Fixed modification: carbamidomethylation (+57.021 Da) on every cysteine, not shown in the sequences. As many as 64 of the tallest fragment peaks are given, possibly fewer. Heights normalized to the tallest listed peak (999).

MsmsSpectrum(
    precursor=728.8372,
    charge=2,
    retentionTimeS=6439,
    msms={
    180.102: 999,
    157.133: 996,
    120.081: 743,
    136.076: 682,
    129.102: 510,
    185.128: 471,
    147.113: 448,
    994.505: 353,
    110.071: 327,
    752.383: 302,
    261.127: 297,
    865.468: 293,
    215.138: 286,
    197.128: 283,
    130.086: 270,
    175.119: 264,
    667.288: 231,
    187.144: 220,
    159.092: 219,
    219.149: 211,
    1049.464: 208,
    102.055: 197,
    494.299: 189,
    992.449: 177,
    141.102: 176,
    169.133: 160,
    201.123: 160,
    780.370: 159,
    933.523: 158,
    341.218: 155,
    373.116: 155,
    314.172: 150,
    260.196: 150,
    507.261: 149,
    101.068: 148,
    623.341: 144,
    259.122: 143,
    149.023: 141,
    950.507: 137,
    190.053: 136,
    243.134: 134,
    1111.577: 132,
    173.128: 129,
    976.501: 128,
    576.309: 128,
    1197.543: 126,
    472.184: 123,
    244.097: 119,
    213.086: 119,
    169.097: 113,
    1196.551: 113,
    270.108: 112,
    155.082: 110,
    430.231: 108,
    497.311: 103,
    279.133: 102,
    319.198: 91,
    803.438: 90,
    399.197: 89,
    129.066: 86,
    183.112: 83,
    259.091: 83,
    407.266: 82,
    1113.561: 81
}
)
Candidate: IM(ox)FGPDICGMATK
How sure: secure, 99%
Elemental formula: C62H101N15O19S3
Calculated monoisotopic mass: 1455.6560 Da
Mass error: +2.6 ppm
Intensity explained: 27%
Bond coverage: 8 of 12
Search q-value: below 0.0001
Observed mass: 1455.660 Da
Fragment annotation:
| m/z | ion |
|---|---|
| 147.113 | y1 |
| 319.198 | y3 |
| 507.261 | y5 |
| 667.288 | y6 |
| 780.370 | y7 |
| 992.449 | y9 |
| 1049.464 | y10 |
| 1196.551 | y11 |
| 261.127 | b2 |
| 129.102 | y1-H2O |
| 130.086 | y1-NH3 |
| 197.128 | b2-CH4SO |
| 270.108 | internal-GPD |
| 120.081 | imm. F |

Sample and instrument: Sample species: Schistosoma mansoni. The protease used was trypsin.